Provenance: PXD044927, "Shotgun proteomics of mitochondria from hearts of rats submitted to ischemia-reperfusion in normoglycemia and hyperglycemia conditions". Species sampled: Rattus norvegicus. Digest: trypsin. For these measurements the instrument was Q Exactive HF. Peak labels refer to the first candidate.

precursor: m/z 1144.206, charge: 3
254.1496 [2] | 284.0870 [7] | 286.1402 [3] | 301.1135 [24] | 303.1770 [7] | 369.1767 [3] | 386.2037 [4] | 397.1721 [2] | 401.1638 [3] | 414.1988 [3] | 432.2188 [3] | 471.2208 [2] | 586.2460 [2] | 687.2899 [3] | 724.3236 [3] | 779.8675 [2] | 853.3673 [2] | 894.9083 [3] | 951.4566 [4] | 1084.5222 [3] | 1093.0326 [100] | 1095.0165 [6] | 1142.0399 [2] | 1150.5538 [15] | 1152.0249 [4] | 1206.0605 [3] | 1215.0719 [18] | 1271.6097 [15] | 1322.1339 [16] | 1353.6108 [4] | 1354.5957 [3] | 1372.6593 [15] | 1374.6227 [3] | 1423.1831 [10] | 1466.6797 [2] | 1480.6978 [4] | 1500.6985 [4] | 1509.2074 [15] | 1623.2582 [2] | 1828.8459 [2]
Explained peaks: y18²⁺ (1093.03), b3 (301.11), y20²⁺ (1215.07), y22²⁺ (1322.13), y21²⁺ (1271.61), y23²⁺ (1372.66), y19²⁺ (1150.55), y26²⁺ (1509.21), y24²⁺ (1423.18), y2 (303.18), b3-NH3 (284.09), y26-NH3²⁺ (1500.70), y25²⁺ (1480.70), y15²⁺ (951.46), a4 (386.20), y18-NH3²⁺ (1084.52), y14²⁺ (894.91), y5 (724.32), b4 (414.20), y20-H2O²⁺ (1206.06), b7 (687.29), internal-DLGD (401.16), y3 (432.22), internal-DLG (286.14), b6 (586.25), y19-NH3²⁺ (1142.04), b4-NH3 (397.17), y12²⁺ (779.87), y6 (853.37), y28²⁺ (1623.26), b5 (471.22)
Call: GQDLGDTTTLEDPSVITEIMSAFREYEEQR
Confidence: confident
Not ruled out: -
Modified residues: none | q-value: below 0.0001 | Source protein: Acetyl-coenzyme A synthetase (Acss1, D3ZZN3) | Location: 649-678 | Taxon: Rattus norvegicus